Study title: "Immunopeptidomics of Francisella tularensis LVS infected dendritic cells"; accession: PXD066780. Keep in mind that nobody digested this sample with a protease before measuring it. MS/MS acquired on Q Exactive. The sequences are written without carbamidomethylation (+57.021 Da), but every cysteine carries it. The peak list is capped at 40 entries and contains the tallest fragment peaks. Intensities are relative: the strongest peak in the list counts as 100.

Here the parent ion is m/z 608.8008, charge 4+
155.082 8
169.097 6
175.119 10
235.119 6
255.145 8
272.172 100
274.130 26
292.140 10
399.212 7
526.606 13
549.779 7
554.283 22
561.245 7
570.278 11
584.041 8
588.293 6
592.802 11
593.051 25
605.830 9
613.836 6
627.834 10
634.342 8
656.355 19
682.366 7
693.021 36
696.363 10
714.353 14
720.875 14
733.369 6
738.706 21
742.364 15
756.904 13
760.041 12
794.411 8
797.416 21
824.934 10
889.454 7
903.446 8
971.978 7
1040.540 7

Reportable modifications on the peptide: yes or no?
Reportable modification: yes; oxidation on M5.

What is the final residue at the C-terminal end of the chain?
It is arginine (R).

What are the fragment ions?
y(1) +R = 175.119 | y(2) +P = 272.172 | y(7) = 797.416 | y(7)(2+) = 399.212 | y(9) +SR = 1040.540 | y(11)(2+) +AV = 605.830 | y(12)(2+) +T = 656.355 | y(13)(2+) +E = 720.875 | y(14)(2+) +F = 794.411 | y(18)(3+) = 714.353 | y(19)(3+) +H = 760.041 | y(19)(4+) = 570.278 | b(2) +GP = 155.082 | b(3) +H = 292.140 | b(9)(2+) = 561.245 | y(2)-NH3 = 255.145 | b(3)-H2O = 274.130 | precursor-CH4SO(4+) = 592.802 | internal PH = 235.119 | precursor-CH4SO(4+) iso1 = 593.051

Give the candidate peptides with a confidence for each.
GPHSM(ox)RYFETAVSRPGLEEPR (0.99)